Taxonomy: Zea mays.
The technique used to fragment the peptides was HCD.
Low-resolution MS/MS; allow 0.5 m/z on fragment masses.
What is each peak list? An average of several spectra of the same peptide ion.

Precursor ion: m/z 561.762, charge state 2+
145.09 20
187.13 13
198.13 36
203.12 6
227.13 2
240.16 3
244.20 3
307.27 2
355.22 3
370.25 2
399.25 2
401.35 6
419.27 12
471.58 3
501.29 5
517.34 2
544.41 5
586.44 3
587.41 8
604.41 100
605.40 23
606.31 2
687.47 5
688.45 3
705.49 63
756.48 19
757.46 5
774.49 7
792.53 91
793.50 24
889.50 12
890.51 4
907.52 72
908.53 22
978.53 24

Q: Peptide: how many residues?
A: It has 11 residues.

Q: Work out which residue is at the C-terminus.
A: It is arginine (R).

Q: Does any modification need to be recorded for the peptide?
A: Nope.

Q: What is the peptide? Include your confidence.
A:
* GSADSTWGSVR (firm, 99%)

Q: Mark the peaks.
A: 145.09 b2 | 198.13 b3-H2O | 401.35 y4-NH3 | 501.29 b6-H2O | 586.44 y5-H2O | 587.41 y5-NH3 | 604.41 y5 | 605.40 y5 iso1 | 705.49 y6 | 774.49 y7-H2O | 792.53 y7 | 793.50 y7 iso1 | 889.50 y8-H2O | 907.52 y8 | 908.53 y8 iso1 | 978.53 y9

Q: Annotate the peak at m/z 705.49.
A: The annotation at m/z 705.49 is y6, which stands for the last 6 residues (TWGSVR), charge 1+.

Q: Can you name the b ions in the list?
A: b2.

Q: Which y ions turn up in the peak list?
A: y5, y6, y7, y8 and y9.